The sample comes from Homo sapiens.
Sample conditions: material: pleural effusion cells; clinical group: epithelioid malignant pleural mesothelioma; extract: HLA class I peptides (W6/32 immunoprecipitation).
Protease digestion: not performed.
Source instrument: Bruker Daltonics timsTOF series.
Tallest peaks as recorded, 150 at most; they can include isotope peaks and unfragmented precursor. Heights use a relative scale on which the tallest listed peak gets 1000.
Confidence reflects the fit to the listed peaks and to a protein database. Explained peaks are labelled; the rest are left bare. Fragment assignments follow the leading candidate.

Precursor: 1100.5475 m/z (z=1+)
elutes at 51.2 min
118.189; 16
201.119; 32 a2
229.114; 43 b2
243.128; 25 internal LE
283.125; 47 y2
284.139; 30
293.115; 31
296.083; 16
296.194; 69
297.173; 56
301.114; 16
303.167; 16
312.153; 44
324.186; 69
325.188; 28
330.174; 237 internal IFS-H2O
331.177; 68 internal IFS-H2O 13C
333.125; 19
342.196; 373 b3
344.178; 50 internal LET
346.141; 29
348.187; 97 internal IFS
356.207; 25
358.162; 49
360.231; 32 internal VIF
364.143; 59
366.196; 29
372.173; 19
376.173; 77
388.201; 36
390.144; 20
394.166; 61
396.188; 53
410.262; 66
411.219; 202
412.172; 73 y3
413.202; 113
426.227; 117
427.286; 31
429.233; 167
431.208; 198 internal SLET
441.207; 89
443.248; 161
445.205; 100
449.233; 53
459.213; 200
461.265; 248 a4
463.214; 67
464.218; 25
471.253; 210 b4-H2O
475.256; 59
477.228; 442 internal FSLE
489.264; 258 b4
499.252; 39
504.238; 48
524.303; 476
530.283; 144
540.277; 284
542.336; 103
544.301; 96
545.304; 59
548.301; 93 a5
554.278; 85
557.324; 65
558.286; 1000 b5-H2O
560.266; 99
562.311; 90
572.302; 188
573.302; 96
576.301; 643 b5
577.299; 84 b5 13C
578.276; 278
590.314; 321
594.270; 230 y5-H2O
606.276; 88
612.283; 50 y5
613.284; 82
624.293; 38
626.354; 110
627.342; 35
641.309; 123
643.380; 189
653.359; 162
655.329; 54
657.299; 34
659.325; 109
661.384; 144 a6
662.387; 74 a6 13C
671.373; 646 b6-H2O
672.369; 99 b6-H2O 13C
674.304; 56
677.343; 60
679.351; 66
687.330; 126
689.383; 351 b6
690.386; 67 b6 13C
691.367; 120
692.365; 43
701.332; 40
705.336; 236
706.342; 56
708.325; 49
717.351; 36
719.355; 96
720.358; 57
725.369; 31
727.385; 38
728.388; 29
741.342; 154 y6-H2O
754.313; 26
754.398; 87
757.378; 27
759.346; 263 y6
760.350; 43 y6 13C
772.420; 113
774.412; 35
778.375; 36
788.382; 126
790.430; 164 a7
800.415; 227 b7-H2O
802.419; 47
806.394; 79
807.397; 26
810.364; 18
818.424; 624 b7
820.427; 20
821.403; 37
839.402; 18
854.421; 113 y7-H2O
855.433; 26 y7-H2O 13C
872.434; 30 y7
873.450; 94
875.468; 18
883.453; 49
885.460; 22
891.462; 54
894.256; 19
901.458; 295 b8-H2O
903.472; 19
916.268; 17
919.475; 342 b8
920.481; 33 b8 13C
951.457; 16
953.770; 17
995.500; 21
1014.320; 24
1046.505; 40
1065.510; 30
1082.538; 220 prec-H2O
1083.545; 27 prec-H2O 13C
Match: EVIFSLETY, probability 99%
Modified residues: none
Theoretical neutral mass: 1099.5437 Da
Error: -3.2 ppm
Share of listed intensity explained: 51%
Cleavages seen: 7 of 8
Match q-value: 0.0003
Protein: Asparagine synthetase [glutamine-hydrolyzing] (ASNS, P08243)
Residues: 326-334
Neutral mass: 1099.540 Da